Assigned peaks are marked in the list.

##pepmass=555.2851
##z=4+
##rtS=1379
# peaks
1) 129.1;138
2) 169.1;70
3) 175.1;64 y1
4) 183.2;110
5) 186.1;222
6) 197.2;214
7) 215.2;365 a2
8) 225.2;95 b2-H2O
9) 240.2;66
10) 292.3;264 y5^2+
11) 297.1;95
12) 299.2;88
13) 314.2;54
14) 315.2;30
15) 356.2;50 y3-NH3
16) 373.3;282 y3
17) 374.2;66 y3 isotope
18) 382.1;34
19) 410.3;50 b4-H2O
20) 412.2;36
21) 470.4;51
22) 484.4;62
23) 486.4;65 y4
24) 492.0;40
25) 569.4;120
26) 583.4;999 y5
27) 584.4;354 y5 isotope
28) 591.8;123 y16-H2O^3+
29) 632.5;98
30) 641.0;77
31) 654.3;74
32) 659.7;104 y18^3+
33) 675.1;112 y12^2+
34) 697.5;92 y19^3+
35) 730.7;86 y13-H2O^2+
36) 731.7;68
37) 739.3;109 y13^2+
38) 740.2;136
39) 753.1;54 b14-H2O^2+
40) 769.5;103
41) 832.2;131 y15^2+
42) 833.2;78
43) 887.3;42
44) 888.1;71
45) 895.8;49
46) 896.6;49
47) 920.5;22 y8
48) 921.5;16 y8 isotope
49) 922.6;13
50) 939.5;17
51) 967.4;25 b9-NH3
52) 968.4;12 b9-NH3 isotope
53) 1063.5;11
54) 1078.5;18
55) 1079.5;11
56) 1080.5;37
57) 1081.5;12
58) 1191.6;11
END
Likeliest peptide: EIGQQGQENADKSHIPLPTR (prob. 0.99)
Molecular formula: C93H152N30O33 | Calculated monoisotopic mass: 2217.1138 Da | Error: -1.1 ppm | Explained intensity: 60% | Neutral mass: 2217.111 Da | Order taken from the database: G3-Q5, G6-Q7, N9-K12, S13-I15, P18-T19

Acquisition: Sampled organism(s): Mus musculus. The sample: strain: TX1072 female embryonic stem cell line or derived clone; material: embryonic stem cell nuclear extract; extract: anti-FLAG immunoprecipitation, on-bead digest. Cleavage enzyme: trypsin. Peptides were fragmented with HCD and the spectra were recorded on Orbitrap Fusion. Fragment masses are of low resolution, good to about 0.5 m/z.